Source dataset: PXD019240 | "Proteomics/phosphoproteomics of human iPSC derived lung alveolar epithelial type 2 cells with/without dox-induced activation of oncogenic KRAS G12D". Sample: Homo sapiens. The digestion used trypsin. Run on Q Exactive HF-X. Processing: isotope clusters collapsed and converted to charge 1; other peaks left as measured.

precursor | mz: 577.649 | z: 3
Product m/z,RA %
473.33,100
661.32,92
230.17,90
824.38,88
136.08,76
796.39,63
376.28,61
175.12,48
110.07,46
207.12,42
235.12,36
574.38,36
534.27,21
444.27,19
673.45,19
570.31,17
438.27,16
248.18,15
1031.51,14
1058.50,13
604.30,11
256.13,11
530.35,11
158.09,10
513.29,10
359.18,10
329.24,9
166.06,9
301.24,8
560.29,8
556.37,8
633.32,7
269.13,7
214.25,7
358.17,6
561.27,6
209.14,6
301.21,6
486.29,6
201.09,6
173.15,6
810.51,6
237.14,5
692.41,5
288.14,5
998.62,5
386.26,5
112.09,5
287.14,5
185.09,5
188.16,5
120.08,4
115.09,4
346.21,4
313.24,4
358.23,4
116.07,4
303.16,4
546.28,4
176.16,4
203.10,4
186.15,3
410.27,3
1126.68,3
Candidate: [TMT6plex]-VDC[Carbamidomethyl]GYPHVTPK[TMT6plex], probability 99%
Modifications: a TMT 6/10/11-plex tag on the N-terminus, carbamidomethylation on C3 and a TMT 6/10/11-plex tag on K11; Explained intensity: 71%; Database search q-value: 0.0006; Organism: Homo sapiens; Measured neutral mass: 1729.925 Da
What each peak is:
110.07,imm H
136.08,imm Y
207.12,int PH-CO
209.14,int HV-CO
230.17,intact tag
235.12,int PH
237.14,int HV
301.24,a1
329.24,b1
376.28,y1
444.27,b2
473.33,y2
556.37,y3-H2O
574.38,y3
604.30,b3
633.32,a4
661.32,b4
673.45,y4
796.39,a5
810.51,y5
824.38,b5
1058.50,b7